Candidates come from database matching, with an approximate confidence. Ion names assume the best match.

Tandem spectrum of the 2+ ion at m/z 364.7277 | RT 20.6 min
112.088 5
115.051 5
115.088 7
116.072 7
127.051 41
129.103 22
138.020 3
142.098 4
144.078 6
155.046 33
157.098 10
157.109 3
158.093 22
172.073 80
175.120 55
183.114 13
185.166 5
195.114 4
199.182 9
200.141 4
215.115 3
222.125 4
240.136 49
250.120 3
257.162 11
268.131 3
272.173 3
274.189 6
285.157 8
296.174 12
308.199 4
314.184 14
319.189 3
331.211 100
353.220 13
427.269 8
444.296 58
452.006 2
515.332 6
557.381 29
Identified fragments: 175.120 y1 | 274.189 y2 | 331.211 y3 | 444.296 y4 | 557.381 y5 | 115.051 b2 | 172.073 b3 | 285.157 b4 | 157.109 y1-H2O | 158.093 y1-NH3 | 257.162 y2-NH3 | 314.184 y3-NH3 | 427.269 y4-NH3 | 144.078 a3 | 129.103 internal-GV-CO | 157.098 internal-GV | 112.088 imm R-NH3
Leading candidate: GGGLLGVR (prob. 0.99)
Chemical formula: C31H57N11O9
Mass error: +9.3 ppm
Share of listed intensity explained: 65%
Cleavages seen: 6 of 7

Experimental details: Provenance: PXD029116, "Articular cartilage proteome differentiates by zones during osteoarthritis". The sample analysed here came from Homo sapiens. Experimental condition: material: articular cartilage; extract: middle zone. The digest was prepared with trypsin. Run on Q Exactive.